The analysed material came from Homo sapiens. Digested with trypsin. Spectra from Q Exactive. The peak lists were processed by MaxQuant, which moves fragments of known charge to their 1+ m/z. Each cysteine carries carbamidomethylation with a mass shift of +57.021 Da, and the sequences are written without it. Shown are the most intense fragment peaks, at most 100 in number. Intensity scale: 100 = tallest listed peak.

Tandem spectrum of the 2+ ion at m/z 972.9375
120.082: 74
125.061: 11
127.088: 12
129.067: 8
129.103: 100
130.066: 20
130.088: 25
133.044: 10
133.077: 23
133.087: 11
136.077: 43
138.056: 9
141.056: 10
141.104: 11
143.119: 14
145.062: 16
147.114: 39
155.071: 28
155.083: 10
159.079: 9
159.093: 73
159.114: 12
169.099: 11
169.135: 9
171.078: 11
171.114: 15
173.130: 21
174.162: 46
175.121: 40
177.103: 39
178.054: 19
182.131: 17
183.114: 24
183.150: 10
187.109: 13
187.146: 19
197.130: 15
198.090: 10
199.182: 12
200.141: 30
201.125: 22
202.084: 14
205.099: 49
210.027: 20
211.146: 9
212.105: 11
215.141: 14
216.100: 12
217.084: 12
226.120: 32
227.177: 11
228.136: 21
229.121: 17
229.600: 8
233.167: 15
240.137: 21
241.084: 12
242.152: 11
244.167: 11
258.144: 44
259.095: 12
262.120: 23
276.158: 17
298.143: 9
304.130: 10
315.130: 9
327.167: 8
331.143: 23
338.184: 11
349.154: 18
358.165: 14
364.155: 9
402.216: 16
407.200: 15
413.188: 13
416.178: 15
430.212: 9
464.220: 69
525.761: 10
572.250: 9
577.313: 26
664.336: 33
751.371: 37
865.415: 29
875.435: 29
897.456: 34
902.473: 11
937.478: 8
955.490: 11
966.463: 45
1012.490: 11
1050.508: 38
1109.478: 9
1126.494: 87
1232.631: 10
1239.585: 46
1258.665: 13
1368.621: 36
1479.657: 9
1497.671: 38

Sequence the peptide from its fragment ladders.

The neutral mass of the precursor (m/z 972.9375, 2+) is 1943.860 Da.

y ions: C-terminus first, starting mass water plus a proton (19.018):
y1 147.114: +128.096 = K
y2 276.158: +129.044 = E
y3 407.200: +131.042 = M
y4 464.220: +57.020 = G
y6 664.336: +200.116 = possibly L/I + S, or T + V (order not shown)
y7 751.371: +87.035 = S
y8 865.415: +114.044 = N
y9 966.463: +101.048 = T
y10 1126.494: +160.031 = C(+57.02)
y11 1239.585: +113.091 = L/I
y12 1368.621: +129.036 = E
y13 1497.671: +129.050 = E
Subtract the last y ion from the whole peptide (MH+): 447.20 = a gap that this step does not resolve

The b-ion series, read from the N-terminus, with a start of 1.007 (one proton):
b2 205.099: +204.092 = possibly F + G (order not shown)
b3 262.120: +57.021 = G
b4 349.154: +87.034 = S

Across the two ladders, b 349.154 to the complement of y 1497.671: 99.05 = V

These singly charged ions give only part of the sequence: [gap 204.092]GSVEELCTNS[gap 200.116]GMEK. L stands for leucine or isoleucine, which have the same mass.

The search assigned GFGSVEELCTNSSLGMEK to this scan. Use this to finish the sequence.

GF weighs 204.090, for the gap of 204.092.
SL weighs 200.116, for the gap of 200.116.
Peptide mass: 1943.860 Da (calculated).

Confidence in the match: 0.99
Marked peaks:
120.082 → imm(F)
129.103 → y1-H2O
130.088 → y1-NH3
133.044 → imm(C(cam))
147.114 → y1
177.103 → a2
205.099 → b2
258.144 → y2-H2O
262.120 → b3
276.158 → y2
331.143 → b4-H2O
349.154 → b4
358.165 → internal-VEE
407.200 → y3
430.212 → b5-H2O
464.220 → y4
664.336 → y6
751.371 → y7
865.415 → y8
966.463 → y9
1109.478 → y10-NH3
1126.494 → y10
1239.585 → y11
1368.621 → y12
1479.657 → y13-H2O
1497.671 → y13